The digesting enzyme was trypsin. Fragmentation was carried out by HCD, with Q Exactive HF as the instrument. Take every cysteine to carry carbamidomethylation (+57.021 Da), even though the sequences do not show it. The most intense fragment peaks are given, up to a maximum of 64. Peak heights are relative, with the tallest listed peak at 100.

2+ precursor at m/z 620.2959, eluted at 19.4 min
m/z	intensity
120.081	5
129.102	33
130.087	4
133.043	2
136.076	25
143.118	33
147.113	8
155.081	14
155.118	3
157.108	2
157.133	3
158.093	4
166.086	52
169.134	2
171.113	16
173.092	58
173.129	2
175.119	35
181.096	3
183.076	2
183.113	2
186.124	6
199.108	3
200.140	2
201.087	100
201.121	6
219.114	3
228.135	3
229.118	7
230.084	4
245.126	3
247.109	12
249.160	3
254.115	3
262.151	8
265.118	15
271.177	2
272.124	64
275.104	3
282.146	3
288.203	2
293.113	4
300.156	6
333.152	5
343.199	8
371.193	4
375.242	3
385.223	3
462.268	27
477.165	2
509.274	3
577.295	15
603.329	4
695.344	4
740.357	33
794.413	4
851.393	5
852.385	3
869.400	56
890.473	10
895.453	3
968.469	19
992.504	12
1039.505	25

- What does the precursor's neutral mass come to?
  1238.577 Da, found by subtracting 1.00728 from the m/z and multiplying the difference by 2.

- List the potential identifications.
  AEAVEYDSISR 99%

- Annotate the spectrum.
  y1 +R = 175.119, y2 +S = 262.151, y4 +SI = 462.268, y5 +D = 577.295, y6 +Y = 740.357, y7 +E = 869.400, y8 +V = 968.469, y9 +A = 1039.505, b2 +AE = 201.087, b3 +A = 272.124, b4 +V = 371.193, y1-H2O = 157.108, y1-NH3 = 158.093, y2-NH3 = 245.126, y7-H2O = 851.393, b2-H2O = 183.076, b3-H2O = 254.115, a2 = 173.092, a4 = 343.199, internal AV-CO = 143.118, internal AV = 171.113, internal VE = 229.118, internal EY-CO = 265.118, internal EY-H2O = 275.104, internal EAV-H2O = 282.146, internal EY = 293.113, internal EAV = 300.156, imm. Y = 136.076

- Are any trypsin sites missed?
  It has none.